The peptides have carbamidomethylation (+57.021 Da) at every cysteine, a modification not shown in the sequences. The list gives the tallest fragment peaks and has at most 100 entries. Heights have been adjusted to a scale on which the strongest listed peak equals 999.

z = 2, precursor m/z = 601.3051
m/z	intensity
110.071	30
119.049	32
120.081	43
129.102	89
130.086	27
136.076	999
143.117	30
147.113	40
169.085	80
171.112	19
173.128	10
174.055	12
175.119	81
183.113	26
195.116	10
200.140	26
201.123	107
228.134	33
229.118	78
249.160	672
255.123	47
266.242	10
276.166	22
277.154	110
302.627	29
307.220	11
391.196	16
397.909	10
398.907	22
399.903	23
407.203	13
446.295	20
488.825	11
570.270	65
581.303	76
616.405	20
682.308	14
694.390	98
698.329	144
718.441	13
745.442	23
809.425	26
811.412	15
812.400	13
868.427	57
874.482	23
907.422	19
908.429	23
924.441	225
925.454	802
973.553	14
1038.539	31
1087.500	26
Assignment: YLGGIQYMTR
Estimated confidence: very strong, 99%
Formula: C54H84N14O15S | Error: -0.4 ppm | Matched intensity: 69% | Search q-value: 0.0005 | Taxon: Brachypodium distachyon
Peak labels: y1 175.12, y2 276.17, y3 407.20, y4 570.27, y5 698.33, y6 811.41, y7 868.43, y8 925.45, y9 1038.54, b2 277.15, b4 391.20, b8-H2O 908.43, a2 249.16, int LG-CO 143.12, int LG 171.11, int LGG 228.13, immonium Y 136.08

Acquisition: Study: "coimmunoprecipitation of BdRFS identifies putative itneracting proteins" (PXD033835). The sample originates from Brachypodium distachyon. Experimental condition: material: leaf; health: healthy; extract: co-immunoprecipitation eluate, in-gel trypsin digest. Proteins were subjected to digestion with trypsin. Instrument = Q Exactive HF. Note that fragments of known charge are reported as if singly charged.